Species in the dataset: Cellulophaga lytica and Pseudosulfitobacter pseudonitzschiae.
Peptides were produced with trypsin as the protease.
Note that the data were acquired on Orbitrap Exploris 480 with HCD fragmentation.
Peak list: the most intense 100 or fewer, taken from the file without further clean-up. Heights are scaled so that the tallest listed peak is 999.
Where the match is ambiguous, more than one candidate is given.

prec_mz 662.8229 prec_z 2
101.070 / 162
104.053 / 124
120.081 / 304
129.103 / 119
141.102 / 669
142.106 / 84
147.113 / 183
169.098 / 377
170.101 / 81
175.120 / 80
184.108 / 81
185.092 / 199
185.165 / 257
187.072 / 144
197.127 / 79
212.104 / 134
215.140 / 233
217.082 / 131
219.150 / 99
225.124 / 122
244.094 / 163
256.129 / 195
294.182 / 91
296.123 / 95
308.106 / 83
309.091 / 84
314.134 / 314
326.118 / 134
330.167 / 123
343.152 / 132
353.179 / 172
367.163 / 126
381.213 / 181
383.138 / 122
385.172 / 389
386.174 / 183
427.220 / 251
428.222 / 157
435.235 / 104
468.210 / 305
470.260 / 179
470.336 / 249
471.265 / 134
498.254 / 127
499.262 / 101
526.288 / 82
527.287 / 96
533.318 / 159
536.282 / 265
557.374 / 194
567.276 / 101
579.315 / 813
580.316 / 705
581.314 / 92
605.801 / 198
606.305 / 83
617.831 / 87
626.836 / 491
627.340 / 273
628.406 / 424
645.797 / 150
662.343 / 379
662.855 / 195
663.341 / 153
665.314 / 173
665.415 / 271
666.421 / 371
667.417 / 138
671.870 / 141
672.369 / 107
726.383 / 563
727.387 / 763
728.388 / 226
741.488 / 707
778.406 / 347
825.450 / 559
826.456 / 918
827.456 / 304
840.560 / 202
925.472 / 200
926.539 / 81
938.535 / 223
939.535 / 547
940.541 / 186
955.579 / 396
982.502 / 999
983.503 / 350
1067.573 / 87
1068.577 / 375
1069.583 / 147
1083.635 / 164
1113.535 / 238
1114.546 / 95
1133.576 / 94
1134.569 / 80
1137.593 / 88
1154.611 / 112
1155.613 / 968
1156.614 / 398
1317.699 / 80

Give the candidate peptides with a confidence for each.
NPMGFLETPYR
P(correct): 0.99

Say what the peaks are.
175.12,y1
435.24,y3
536.28,y4
665.31,y5
778.41,y6
925.47,y7
982.50,y8
1113.54,y9
605.80,y10++
212.10,b2
326.12,b3-NH3
383.14,b4-NH3
184.11,a2
104.05,M immonium
120.08,F immonium
606.31,y10++ isotope
983.50,y8 isotope
1114.55,y9 isotope